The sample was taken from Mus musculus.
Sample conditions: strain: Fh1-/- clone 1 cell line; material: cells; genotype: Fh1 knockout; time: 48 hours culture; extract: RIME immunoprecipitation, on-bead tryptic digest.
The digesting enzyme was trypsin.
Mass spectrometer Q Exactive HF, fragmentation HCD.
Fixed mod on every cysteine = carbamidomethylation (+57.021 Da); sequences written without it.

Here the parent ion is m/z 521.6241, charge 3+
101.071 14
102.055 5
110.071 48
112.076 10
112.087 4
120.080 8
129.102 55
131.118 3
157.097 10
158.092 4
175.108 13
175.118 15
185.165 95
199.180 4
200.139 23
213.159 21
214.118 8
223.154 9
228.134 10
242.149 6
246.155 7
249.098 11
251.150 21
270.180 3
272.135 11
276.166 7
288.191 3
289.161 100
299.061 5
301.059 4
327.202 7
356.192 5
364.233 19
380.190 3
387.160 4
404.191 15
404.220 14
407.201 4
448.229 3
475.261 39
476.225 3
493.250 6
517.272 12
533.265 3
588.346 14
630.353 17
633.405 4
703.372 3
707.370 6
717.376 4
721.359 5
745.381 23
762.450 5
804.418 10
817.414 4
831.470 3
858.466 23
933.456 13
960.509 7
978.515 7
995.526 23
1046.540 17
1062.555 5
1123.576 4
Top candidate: LVNLQHLDLLN[Deamidated]NR
P(correct): 0.99
Intensity explained: 61%
Backbone bonds with an ion: 11 of 12
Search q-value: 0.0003
Protein: Leucine-rich repeat-containing protein 59 (Lrrc59, Q922Q8)
Position in protein: 84-96
Precursor neutral mass: 1561.850 Da
Order not fixed by the main ion series: L1-V2
Fragment assignments: 101.071: immonium Q | 110.071: immonium H | 112.087: immonium R-NH3 | 158.092: y1-NH3+ | 175.118: y1+ | 185.165: a2+ | 200.139: internal-NL-CO | 213.159: b2+ | 214.118: internal-VN | 223.154: internal-HL-CO | 228.134: internal-NL | 242.149: internal-LQ | 251.150: internal-HL | 272.135: y2-NH3+ | 289.161: y2+ | 327.202: b3+ | 356.192: internal-NLQ | 387.160: y3-NH3+ | 404.191: y3+ | 493.250: internal-NLQH | 517.272: y4+ | 630.353: y5+ | 745.381: y6+ | 858.466: y7+ | 995.526: y8+ | 1123.576: y9+